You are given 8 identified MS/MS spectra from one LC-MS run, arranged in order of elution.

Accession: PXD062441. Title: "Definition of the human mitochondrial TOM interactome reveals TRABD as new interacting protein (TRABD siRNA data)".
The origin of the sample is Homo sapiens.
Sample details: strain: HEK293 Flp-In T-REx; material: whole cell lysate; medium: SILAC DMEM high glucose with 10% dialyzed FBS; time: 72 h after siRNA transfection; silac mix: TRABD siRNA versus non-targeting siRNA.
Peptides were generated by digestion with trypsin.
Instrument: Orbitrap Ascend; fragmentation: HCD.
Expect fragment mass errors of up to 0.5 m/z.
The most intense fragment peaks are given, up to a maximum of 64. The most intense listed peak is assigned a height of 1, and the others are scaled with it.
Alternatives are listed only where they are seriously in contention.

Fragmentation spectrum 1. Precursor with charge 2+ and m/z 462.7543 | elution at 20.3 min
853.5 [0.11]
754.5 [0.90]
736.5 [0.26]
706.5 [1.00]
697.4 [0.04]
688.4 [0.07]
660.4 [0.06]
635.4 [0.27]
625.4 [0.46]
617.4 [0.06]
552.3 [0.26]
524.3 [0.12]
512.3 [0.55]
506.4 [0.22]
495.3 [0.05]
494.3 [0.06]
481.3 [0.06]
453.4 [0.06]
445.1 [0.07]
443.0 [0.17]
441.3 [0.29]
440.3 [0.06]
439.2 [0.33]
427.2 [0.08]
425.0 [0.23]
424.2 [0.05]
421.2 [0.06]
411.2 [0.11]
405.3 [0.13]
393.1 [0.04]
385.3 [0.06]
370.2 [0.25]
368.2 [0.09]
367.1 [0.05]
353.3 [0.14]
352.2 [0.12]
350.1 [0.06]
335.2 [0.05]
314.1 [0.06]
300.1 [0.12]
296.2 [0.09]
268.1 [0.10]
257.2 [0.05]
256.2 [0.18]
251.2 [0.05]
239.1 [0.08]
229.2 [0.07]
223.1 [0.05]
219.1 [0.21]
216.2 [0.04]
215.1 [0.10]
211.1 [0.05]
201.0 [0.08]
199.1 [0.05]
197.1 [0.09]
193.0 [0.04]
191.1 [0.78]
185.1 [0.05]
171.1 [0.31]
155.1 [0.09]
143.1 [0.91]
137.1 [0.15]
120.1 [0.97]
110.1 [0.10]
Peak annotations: imm. H = 110.1, imm. F = 120.1, y1-18 = 137.1, y1 = 155.1, a2 = 191.1, b2 = 219.1, y2-17 = 251.2, y2 = 268.1, y3 = 405.3, y4 = 506.4, y5-18 = 617.4, y5 = 635.4, y6-18 = 688.4, y6 = 706.5, y7 = 853.5
Possible sequences:
- AFAETHIK[+8.0142] (high, 99%)
Molecular formula: C36[13C]6H65N9[15N]2O12
Share of listed intensity explained: 36%
Bond coverage: 7 of 7
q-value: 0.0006
Neutral mass: 923.494 Da

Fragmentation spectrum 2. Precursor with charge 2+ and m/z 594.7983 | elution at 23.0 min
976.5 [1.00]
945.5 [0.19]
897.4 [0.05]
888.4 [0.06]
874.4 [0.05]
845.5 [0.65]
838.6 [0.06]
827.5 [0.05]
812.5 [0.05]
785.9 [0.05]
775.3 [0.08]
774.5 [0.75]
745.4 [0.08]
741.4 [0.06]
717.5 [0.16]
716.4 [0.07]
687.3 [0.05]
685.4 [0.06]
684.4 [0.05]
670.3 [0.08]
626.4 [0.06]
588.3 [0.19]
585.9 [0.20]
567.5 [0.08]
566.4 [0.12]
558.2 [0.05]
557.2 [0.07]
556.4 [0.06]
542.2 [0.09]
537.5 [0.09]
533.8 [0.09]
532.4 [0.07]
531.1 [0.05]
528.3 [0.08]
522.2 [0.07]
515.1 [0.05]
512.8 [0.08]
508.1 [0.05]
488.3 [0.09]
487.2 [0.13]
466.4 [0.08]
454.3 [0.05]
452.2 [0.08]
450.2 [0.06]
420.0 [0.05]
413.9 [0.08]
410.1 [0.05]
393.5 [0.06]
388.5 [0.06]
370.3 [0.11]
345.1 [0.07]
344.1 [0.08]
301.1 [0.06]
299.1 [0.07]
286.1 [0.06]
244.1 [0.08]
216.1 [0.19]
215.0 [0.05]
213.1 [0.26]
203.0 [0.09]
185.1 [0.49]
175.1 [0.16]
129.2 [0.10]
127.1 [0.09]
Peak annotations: y1 or a2 = 185.1, b2 = 213.1, b3 = 344.1, b5-18 = 454.3, y4 = 487.2, prec-18^2 = 585.9, y5 = 588.3, b7-18 = 684.4, y6 = 717.5, y7 = 774.5, y7 M+1 = 775.3, y8-18 = 827.5, y8 = 845.5, y9 = 976.5
Possible sequences:
- LVMAGETTNSR[+10.0083] (high, 99%)
Molecular formula: C41[13C]6H83N11[15N]4O18S
Share of listed intensity explained: 52%
Bond coverage: 6 of 10
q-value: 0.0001
Neutral mass: 1187.582 Da

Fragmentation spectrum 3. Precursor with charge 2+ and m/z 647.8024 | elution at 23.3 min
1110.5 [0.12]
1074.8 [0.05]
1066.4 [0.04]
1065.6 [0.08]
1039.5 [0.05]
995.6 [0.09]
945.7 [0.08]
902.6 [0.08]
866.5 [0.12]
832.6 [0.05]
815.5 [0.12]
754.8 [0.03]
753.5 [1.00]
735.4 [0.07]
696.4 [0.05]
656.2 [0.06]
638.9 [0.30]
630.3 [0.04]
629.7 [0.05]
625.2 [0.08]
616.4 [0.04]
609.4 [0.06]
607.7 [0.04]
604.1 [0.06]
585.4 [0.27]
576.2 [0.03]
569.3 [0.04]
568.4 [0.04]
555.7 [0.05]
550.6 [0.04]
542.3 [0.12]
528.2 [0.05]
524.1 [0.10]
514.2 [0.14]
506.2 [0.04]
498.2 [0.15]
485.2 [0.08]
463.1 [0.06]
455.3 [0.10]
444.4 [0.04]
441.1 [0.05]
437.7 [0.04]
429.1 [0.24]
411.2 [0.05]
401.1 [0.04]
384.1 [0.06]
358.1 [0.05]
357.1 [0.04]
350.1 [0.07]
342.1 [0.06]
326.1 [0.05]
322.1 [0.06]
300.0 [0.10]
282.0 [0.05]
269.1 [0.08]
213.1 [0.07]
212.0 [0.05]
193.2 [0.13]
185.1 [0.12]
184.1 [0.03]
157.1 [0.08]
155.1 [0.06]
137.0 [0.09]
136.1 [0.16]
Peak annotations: y1 = 155.1, a2 = 157.1, b2 = 185.1, y2 = 212.0, y3 = 269.1, b3 = 300.0, y4 = 384.1, a4 = 401.1, b4-18 = 411.2, b4 = 429.1, y5 = 441.1, y6 = 498.2, a5 = 514.2, b5-18 = 524.1, b5 = 542.3, y12^2 = 555.7, prec-18^2 = 638.9, y9-18 = 735.4, y9 = 753.5, y10 = 866.5, y11 = 995.6, y12 = 1110.5
Possible sequences:
- SPDELPSAGGDGGK[+8.0142] (high, 99%)
Molecular formula: C46[13C]6H83N13[15N]2O23
Share of listed intensity explained: 54%
Bond coverage: 10 of 13
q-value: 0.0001
Neutral mass: 1293.590 Da

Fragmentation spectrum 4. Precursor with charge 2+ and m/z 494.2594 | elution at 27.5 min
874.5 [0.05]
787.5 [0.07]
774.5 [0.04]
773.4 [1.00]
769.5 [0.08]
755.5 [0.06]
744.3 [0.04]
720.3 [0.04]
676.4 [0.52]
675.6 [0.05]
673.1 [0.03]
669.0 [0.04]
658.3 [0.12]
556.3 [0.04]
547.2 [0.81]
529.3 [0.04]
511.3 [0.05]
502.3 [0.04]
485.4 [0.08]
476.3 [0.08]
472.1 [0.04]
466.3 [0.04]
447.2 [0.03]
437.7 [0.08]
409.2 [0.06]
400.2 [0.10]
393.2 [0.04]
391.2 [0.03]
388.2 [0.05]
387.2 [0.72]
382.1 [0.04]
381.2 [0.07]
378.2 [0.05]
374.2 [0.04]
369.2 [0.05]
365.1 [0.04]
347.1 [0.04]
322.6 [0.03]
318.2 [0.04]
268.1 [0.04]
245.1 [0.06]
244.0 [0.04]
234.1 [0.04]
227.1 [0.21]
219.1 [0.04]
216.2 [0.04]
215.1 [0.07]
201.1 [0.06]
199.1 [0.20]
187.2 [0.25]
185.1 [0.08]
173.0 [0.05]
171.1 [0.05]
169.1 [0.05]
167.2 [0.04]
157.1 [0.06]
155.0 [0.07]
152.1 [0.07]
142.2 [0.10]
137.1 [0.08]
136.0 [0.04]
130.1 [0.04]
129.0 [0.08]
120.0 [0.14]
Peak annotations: imm. F = 120.0, y1-18 = 167.2, y1 = 185.1, a2 = 187.2, b2 = 215.1, y6^2 = 387.2, y3 = 400.2, y7^2 = 437.7, y4-18 = 529.3, y4 = 547.2, y5-18 = 658.3, y5 = 676.4, y6 = 773.4, y6 M+1 = 774.5, y7 = 874.5
Possible sequences:
- LTPEFSQR[+10.0083] (high, 99%)
Molecular formula: C37[13C]6H68N8[15N]4O14
Share of listed intensity explained: 59%
Bond coverage: 6 of 7
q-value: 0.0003
Neutral mass: 986.504 Da

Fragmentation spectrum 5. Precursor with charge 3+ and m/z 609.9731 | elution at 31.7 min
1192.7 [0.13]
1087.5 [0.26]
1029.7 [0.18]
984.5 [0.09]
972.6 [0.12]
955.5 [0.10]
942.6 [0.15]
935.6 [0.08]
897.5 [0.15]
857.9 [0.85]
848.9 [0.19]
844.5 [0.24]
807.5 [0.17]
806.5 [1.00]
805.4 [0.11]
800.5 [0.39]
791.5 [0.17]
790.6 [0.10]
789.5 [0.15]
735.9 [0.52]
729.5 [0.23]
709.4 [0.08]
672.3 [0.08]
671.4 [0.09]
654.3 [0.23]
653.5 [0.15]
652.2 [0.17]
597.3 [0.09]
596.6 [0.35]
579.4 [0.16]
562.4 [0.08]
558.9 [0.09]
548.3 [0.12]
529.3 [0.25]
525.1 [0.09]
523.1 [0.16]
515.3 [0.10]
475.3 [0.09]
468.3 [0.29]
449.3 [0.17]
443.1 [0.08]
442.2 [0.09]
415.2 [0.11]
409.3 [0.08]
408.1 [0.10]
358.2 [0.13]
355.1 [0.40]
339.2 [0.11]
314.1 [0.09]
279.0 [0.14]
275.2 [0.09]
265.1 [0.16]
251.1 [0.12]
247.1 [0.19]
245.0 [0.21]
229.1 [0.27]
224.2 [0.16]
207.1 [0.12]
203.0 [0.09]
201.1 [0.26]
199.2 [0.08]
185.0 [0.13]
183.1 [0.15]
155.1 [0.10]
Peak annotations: y1 = 155.1, a2 = 201.1, b2 = 229.1, y6^2 = 355.1, b3 = 358.2, y4 = 468.3, y9^2 = 515.3, y5-17 = 579.4, y5 = 596.6, y10^2 = 597.3, y11^2 = 654.3, y12^2 = 735.9, y13^2 = 800.5, y7 = 806.5, y7 M+1 = 807.5, y14^2 = 857.9, y8 = 942.6, y9 = 1029.7, y10 = 1192.7
Possible sequences:
- IDEYDYSK[+8.0142]PIQGQQK[+8.0142] (high, 99%)
Molecular formula: C68[13C]12H122N16[15N]4O28
Share of listed intensity explained: 49%
Bond coverage: 12 of 14
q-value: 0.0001
Neutral mass: 1826.897 Da

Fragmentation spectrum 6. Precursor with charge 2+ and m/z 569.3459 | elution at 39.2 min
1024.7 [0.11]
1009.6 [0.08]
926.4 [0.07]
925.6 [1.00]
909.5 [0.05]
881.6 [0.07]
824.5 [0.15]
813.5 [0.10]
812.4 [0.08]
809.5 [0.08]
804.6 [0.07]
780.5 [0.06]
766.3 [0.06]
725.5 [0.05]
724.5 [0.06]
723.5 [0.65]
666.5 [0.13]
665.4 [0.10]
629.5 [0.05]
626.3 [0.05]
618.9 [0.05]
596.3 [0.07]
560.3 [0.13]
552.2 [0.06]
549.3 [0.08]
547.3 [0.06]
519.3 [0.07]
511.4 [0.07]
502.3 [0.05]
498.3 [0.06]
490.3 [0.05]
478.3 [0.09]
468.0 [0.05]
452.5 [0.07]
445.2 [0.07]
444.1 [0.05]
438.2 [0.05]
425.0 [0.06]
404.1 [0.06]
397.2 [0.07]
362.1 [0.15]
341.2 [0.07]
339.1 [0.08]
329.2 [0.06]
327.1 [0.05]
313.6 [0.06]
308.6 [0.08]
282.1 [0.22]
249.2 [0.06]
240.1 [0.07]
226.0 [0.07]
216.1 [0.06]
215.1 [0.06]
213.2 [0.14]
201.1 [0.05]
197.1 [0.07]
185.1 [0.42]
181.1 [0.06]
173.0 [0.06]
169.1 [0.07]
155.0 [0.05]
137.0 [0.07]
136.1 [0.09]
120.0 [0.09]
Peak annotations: y1 = 185.1, b2 = 213.2, y6^2 = 362.1, y4 = 498.3, prec-18^2 = 560.3, y5 = 626.3, y6 = 723.5, y7 = 824.5, y8 = 925.6, y8 M+1 = 926.4, y9 = 1024.7
Possible sequences:
- IVTTPQTVLR[+10.0083] (high, 99%)
Molecular formula: C44[13C]6H90N10[15N]4O15
Share of listed intensity explained: 44%
Bond coverage: 7 of 9
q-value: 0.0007
Neutral mass: 1136.677 Da

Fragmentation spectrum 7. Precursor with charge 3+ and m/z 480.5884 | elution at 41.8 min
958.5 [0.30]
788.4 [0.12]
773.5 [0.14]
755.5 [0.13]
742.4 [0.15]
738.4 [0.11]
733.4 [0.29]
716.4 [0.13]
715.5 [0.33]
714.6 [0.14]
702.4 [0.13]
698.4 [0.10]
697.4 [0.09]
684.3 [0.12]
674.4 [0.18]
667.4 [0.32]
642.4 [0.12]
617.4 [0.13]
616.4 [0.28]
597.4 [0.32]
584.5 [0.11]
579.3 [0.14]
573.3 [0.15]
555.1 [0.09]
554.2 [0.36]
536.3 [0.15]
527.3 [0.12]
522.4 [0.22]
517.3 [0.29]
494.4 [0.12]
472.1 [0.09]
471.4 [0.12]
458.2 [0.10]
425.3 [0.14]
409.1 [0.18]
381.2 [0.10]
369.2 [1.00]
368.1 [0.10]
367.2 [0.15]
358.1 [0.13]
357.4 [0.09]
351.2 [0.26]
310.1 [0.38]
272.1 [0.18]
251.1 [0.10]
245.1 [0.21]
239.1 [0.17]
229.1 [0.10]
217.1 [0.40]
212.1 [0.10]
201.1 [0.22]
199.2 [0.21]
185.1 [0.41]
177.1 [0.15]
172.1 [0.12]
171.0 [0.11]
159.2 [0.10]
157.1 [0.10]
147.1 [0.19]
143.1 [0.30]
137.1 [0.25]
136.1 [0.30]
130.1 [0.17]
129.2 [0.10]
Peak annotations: imm. Y = 136.1, a2 = 143.1, b2 = 171.0, y1 = 185.1, y2 or b3 = 272.1, y3-18 = 351.2, y3 = 369.2, a4 = 381.2, b4 = 409.1, b10-18^2 = 527.3, b10^2 = 536.3, b6 = 579.3, y5 = 597.4, y6 = 698.4, b7 = 742.4, b9 = 958.5
Possible sequences:
- GITHIGYTDLPSR[+10.0083] (high, 99%)
Molecular formula: C57[13C]6H100N14[15N]4O20
Share of listed intensity explained: 34%
Bond coverage: 8 of 12
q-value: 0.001
Neutral mass: 1438.743 Da

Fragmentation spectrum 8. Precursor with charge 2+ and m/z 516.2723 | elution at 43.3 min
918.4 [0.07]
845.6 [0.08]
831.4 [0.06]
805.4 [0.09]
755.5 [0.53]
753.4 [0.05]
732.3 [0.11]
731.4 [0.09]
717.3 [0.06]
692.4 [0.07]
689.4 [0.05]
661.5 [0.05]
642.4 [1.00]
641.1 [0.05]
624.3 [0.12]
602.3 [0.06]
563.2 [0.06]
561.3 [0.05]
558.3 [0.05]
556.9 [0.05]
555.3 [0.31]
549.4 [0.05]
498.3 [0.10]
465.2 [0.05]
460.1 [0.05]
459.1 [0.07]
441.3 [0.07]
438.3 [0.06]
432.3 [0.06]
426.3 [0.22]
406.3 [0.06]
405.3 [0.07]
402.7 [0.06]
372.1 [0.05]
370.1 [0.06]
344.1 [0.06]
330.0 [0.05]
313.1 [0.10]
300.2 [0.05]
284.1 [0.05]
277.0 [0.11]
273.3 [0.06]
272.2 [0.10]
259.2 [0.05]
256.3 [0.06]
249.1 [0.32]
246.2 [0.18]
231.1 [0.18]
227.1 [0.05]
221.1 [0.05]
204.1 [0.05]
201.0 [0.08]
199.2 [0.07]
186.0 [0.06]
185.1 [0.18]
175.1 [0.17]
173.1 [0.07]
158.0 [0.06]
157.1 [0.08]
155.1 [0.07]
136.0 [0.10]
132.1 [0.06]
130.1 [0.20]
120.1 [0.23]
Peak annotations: imm. F = 120.1, y1 = 185.1, a2 = 249.1, b2-18 = 259.2, b2 = 277.0, y2 = 313.1, b3-18 = 372.1, y3 = 426.3, b4-18 = 459.1, y4 = 555.3, y5-18 = 624.3, y5 = 642.4, y6 = 755.5
Possible sequences:
- EFLSELQR[+10.0083] (high, 99%)
Molecular formula: C39[13C]6H72N8[15N]4O15
Share of listed intensity explained: 47%
Bond coverage: 6 of 7
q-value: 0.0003
Neutral mass: 1030.530 Da